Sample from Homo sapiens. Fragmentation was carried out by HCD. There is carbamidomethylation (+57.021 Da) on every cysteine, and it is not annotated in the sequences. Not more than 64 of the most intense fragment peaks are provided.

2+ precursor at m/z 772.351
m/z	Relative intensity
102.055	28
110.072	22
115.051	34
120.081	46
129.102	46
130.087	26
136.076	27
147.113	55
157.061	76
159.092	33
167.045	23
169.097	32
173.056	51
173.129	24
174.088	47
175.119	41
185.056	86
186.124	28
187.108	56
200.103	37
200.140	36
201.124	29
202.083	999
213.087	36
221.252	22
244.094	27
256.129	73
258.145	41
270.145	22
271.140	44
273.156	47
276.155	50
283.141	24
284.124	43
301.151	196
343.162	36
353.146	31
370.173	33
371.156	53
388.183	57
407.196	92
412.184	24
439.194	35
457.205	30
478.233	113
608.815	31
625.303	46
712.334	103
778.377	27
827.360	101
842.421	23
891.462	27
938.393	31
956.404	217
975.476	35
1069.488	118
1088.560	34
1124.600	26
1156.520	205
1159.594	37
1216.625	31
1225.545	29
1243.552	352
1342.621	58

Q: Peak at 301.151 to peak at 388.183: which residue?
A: Delta = 87.032; match: serine (S) (residue mass 87.032).

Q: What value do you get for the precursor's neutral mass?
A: Neutral mass = 2 × (m/z − 1.00728) = 1542.687 Da.

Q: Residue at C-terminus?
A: Lysine [K].

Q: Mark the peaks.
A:
147.113 → y1 +K
276.155 → y2 +E
407.196 → y3 +M
478.233 → y4 +A
625.303 → y5 +F
712.334 → y6 +S
827.360 → y7 +D
956.404 → y8 +E
1069.488 → y9 +I
1156.520 → y10 +S
1243.552 → y11 +S
1342.621 → y12 +V
202.083 → b2 +SN
301.151 → b3 +V
388.183 → b4 +S
129.102 → y1-H2O
130.087 → y1-NH3
258.145 → y2-H2O
938.393 → y8-H2O
1225.545 → y11-H2O
185.056 → b2-NH3
283.141 → b3-H2O
284.124 → b3-NH3
370.173 → b4-H2O
371.156 → b4-NH3
457.205 → b5-H2O
174.088 → a2
273.156 → a3
169.097 → internal VS-H2O
173.129 → internal SI-CO
187.108 → internal VS
201.124 → internal SI
102.055 → E immonium
120.081 → F immonium

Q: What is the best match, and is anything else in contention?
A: SNVSSIEDSFAMEK 99%

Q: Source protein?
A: Zinc finger protein 185 (ZNF185, O15231), residues 598 to 611.

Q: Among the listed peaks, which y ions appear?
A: y1, y2, y3, y4, y5, y6, y7, y8, y9, y10, y11 and y12.

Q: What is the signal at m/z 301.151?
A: You are looking at b3 at m/z 301.151, which corresponds to the first 3 residues (SNV), charge 1+.